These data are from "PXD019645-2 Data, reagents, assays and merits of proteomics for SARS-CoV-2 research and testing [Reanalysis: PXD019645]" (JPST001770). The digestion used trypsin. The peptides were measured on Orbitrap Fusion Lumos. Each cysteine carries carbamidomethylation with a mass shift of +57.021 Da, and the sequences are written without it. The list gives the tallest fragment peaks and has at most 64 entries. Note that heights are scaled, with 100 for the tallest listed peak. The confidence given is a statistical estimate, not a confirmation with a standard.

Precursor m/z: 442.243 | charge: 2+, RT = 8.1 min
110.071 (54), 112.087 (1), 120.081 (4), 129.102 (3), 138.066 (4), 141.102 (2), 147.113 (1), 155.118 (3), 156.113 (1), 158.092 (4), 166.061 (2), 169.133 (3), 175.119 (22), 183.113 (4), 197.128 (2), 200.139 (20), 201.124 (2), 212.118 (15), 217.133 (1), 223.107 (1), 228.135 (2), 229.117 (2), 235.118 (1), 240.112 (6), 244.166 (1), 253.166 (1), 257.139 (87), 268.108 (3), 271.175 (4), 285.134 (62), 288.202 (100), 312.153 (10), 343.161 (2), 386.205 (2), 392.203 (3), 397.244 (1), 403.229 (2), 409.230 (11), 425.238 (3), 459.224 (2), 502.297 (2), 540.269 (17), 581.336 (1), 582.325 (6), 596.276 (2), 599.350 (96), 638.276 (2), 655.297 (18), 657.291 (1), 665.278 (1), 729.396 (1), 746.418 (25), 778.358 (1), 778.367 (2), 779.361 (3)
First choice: HFPVDLR, 0.99
PTMs: none
Calculated mass: 882.4712 Da
Bond coverage: 6 of 6
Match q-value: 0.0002
Observed mass: 882.471 Da
Residues the ladder does not order: none
Peak labels: 110.071 = H immonium, 112.087 = R-NH3 immonium, 120.081 = F immonium, 158.092 = y(1)-NH3, 169.133 = int(PV-CO), 175.119 = y(1), 197.128 = int(PV), 201.124 = int(DL-CO), 229.117 = int(DL), 257.139 = a(2), 271.175 = y(2)-NH3, 285.134 = b(2), 288.202 = y(2), 312.153 = int(PVD), 386.205 = y(3)-NH3, 403.229 = y(3), 425.238 = int(PVDL), 459.224 = int(FPVD), 502.297 = y(4), 581.336 = y(5)-H2O, 582.325 = y(5)-NH3, 596.276 = b(5), 599.350 = y(5), 729.396 = y(6)-NH3, 746.418 = y(6)